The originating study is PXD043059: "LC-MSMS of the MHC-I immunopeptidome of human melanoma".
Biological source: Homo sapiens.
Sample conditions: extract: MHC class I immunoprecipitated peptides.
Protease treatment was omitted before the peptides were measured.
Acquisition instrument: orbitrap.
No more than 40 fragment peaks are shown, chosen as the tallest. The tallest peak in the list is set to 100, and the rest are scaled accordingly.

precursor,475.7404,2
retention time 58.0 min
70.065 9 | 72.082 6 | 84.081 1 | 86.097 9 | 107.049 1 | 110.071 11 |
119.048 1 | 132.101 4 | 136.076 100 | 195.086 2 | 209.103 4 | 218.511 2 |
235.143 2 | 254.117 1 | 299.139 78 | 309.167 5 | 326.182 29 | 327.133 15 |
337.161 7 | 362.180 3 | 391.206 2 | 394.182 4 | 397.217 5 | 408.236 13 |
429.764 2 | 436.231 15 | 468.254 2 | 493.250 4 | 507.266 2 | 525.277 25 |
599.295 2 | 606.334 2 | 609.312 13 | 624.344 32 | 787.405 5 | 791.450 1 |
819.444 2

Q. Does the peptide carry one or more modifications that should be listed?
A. None to report.

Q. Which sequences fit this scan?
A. YYVGAAHGL [99%]

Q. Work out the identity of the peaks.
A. 72.082: immonium V, 86.097: immonium L/I, 110.071: immonium H, 132.101: y1, 136.076: immonium Y, 195.086: int(HG), 209.103: int(AH), 299.139: a2, 326.182: y3, 327.133: b2, 337.161: int(GAAH), 397.217: y4, 468.254: y5, 525.277: y6, 624.344: y7, 787.405: y8

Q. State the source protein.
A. Glutathione S-transferase LANCL1 (LANCL1, O43813), residues 213 to 221.

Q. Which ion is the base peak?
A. The ion immonium Y accounts for m/z 136.076: the immonium ion of tyrosine.

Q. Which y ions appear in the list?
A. y1, y3, y4, y5, y6, y7 and y8.

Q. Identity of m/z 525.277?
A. The peak at m/z 525.277 is y6: the last 6 residues (GAAHGL), charge 1+.